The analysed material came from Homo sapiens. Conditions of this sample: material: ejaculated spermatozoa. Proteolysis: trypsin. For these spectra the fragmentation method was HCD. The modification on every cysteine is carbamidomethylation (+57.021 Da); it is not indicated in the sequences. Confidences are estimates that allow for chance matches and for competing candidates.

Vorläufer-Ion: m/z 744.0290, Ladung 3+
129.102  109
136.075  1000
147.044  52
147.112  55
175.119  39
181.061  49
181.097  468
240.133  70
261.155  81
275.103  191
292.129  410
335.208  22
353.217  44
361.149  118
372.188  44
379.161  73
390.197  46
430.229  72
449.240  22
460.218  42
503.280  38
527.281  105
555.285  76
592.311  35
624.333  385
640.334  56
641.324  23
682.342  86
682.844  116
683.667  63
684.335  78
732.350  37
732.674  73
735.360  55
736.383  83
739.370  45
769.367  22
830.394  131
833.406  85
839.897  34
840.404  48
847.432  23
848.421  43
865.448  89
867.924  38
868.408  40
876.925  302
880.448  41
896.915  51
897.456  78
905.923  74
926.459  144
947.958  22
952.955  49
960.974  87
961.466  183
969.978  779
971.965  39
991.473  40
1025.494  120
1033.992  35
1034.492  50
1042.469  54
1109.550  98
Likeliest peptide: YQSVSSTPRDPDKEHLENK [99%]
Elemental formula: C94H148N28O35; Theoretical neutral mass: 2229.0662 Da; Intensity explained: 65%; Protein match: Spermatogenesis-associated protein 31E1 (SPATA31E1, Q6ZUB1); Taxon: Homo sapiens; Residues whose order the peaks leave open: S6-T7, P8-D10, P11-D12, K13-E14
Peak assignments:
imm(Y)	136.075
y17^2	969.978
b2	292.129
y15^2	876.925
b2-NH3	275.103
y17-NH3^2	961.466
y16^2	926.459
y18-NH3^2	1025.494
b3-H2O	361.149
y11-NH3^2 13C	682.844
y1-H2O	129.102
y9	1109.550
y17-H2O^2	960.974
y11-NH3^2	682.342
y14^2	833.406
y2	261.155
y9^2	555.285
b3	379.161
y5	640.334
y1	147.112
b18^2	1042.469
y18^2 13C	1034.492
y3	390.197
y12^2	739.370
y3-H2O	372.188
b4-H2O	460.218
y7-NH3	880.448
y15-NH3^2	868.408
y4	503.280
y15-H2O^2	867.924
y18^2	1033.992
y7^2	449.240